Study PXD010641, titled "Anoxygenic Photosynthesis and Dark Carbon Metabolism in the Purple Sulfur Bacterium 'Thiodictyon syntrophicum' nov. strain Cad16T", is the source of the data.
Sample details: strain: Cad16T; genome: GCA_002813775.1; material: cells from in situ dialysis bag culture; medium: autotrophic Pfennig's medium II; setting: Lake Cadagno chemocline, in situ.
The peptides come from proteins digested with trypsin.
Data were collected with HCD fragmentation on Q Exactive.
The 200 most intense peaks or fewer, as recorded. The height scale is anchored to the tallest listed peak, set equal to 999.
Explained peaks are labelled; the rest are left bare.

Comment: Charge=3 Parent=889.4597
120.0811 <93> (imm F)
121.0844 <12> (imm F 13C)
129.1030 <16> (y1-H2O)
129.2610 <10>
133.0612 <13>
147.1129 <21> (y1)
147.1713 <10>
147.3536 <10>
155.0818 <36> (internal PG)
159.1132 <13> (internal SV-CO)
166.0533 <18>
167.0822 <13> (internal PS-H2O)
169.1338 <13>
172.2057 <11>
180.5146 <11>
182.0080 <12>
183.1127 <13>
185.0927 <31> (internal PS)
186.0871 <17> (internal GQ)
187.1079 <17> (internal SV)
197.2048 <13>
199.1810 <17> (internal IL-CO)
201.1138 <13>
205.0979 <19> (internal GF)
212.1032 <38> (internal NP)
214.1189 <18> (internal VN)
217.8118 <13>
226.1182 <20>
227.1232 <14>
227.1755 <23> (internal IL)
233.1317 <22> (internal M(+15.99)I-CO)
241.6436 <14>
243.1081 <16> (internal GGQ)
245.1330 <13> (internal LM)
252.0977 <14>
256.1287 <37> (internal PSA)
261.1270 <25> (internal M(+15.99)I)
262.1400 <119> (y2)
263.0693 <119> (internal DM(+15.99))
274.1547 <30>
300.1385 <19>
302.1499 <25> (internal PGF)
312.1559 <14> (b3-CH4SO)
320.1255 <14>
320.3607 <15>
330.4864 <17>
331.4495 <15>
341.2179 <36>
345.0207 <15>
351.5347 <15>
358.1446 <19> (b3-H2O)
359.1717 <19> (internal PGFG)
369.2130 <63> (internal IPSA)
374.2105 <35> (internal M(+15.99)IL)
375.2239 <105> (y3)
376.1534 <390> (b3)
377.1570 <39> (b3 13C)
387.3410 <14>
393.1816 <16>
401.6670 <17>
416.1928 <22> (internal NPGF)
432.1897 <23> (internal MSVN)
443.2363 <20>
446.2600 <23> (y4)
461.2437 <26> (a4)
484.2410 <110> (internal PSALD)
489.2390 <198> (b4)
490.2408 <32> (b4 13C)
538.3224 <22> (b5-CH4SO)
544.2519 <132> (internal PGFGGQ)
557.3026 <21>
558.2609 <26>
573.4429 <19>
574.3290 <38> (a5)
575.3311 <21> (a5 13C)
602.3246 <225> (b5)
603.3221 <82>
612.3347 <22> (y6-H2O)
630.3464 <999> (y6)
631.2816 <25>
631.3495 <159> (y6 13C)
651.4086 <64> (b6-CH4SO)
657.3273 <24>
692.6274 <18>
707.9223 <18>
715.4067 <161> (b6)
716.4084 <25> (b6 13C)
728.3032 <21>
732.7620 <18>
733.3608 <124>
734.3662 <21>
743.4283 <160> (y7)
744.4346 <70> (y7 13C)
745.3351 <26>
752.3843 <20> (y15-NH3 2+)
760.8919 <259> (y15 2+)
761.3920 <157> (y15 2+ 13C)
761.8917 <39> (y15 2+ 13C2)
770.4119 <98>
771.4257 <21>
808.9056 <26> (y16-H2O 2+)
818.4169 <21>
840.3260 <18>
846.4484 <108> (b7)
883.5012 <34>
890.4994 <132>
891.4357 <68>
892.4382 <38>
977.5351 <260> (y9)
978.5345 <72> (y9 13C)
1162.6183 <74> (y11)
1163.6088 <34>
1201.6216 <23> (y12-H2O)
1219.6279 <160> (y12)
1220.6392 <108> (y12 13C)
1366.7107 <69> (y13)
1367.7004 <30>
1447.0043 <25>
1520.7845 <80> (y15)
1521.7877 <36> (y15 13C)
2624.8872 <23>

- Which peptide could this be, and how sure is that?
  IDM(+15.99)ILLMSVNPGFGGQSFIPSALDK (confident)